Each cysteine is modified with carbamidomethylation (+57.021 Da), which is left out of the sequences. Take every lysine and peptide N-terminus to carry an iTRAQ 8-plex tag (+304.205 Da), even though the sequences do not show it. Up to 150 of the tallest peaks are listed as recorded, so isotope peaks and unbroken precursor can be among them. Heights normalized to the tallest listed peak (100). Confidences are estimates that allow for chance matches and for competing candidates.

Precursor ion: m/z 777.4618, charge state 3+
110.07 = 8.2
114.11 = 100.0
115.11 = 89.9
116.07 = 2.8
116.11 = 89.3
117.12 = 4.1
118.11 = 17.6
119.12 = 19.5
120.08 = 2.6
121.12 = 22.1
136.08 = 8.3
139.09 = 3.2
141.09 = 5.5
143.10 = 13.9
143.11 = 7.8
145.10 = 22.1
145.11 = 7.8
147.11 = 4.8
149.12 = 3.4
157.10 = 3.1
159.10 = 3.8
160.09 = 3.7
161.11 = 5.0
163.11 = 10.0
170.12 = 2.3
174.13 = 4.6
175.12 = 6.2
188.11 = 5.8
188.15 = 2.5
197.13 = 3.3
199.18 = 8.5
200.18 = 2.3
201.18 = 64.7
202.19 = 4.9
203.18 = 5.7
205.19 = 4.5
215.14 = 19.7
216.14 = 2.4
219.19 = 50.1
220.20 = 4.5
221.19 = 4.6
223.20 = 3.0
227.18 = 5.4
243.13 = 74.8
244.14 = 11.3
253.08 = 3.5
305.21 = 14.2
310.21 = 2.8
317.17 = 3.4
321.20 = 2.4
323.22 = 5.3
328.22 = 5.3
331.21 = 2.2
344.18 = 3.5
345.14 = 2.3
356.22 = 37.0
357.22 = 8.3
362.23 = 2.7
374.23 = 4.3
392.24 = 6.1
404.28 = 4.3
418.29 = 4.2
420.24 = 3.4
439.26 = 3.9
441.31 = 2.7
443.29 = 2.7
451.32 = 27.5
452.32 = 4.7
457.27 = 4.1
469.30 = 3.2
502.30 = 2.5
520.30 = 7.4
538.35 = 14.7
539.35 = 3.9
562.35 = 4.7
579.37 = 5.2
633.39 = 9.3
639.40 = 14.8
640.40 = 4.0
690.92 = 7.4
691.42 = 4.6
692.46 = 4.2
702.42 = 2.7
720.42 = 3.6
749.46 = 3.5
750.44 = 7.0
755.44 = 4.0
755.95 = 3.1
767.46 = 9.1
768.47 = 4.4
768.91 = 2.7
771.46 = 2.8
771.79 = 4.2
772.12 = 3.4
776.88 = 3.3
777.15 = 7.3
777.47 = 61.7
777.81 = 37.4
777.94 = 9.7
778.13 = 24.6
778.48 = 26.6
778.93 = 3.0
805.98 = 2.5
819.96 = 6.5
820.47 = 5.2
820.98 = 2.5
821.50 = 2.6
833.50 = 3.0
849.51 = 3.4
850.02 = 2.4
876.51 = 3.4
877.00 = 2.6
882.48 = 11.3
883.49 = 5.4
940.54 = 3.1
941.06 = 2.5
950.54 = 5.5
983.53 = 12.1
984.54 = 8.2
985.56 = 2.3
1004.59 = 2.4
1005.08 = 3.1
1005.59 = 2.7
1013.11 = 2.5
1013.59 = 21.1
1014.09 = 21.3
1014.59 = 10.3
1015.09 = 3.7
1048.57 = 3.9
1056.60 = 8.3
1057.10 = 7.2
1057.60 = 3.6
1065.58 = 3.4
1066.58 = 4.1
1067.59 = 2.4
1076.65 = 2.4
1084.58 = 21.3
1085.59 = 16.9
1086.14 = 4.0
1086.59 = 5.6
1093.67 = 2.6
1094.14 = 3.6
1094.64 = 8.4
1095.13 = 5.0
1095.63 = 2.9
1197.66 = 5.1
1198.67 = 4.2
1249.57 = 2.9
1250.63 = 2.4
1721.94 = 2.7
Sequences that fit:
#1 SQISLKDEEIQK (confidence 0.99)
Mods: only the fixed ones | Formula: C81[13C]21H176N25[15N]3O32 | Calculated monoisotopic mass: 2329.3621 Da | Explained intensity: 34% | Bonds covered: 11 of 11 | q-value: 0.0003 | Protein match: Protein lava lamp (C7M84_006268, A0A423TFB8) | Residues: 1304-1315 | Stretches of unproven order: none
Fragment matches:
mz,ion
114.11,reporter
115.11,reporter
116.11,reporter
117.12,reporter
118.11,reporter
119.12,reporter
121.12,reporter
305.21,cleaved tag
392.24,b1
451.32,y1
452.32,y1 isotope
502.30,b2-H2O
520.30,b2
562.35,y2-NH3
579.37,y2
633.39,b3
690.92,b7++
691.42,b7++ isotope
692.46,y3
702.42,b4-H2O
720.42,b4
755.44,b8++
771.46,parent-H2O+++
771.79,parent-H2O+++ isotope
772.12,parent-H2O+++ 2nd isotope
805.98,y8++
819.96,b9++
820.47,b9++ isotope
821.50,y4
833.50,b5
849.51,y9++
850.02,y9++ isotope
876.51,b10++
940.54,b11++
950.54,y5
1065.58,y6
1066.58,y6 isotope

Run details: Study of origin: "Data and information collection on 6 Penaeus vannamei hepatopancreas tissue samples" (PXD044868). The analysed material came from Penaeus vannamei. Conditions of this sample: material: hepatopancreas; treatment: white spot syndrome virus infection; time: 12 h post infection. The proteins underwent trypsin digestion. Mass spectrometer used: Q Exactive HF.